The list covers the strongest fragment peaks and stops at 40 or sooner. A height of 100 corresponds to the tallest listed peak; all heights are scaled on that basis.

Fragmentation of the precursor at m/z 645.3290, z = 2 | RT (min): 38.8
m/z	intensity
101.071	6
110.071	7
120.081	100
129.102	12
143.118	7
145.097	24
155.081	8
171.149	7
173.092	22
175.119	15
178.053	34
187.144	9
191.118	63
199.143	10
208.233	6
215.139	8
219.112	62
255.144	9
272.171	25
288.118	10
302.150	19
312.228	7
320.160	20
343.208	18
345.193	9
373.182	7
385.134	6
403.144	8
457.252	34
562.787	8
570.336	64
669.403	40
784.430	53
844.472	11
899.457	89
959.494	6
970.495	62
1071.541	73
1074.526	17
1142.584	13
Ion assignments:
175.119 → y1+
272.171 → y2+
343.208 → y3+
457.252 → y4+
570.336 → y5+
669.403 → y6+
784.430 → y7+
899.457 → y8+
970.495 → y9+
1071.541 → y10+
1142.584 → y11+
219.112 → b2+
320.160 → b3+
255.144 → y2-NH3+
562.787 → y11-H2O++
302.150 → b3-H2O+
373.182 → b4-H2O+
191.118 → a2+
145.097 → int. AT-CO
155.081 → int. AT-H2O
173.092 → int. AT
288.118 → int. TAD
403.144 → int. TADD
120.081 → immonium F
What it could be:
- FATADDVLNAPR - high
Calculated monoisotopic mass: 1288.6412 Da | Mass error: +1.8 ppm | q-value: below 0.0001 | Taxon: Amycolatopsis mediterranei | Order not fixed by the main ion series: none

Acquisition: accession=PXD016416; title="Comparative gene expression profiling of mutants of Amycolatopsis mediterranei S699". This sample is of Amycolatopsis mediterranei S699 origin. Sample details: material: cells. The protein sample was treated with trypsin for digestion. The instrument used was Q Exactive.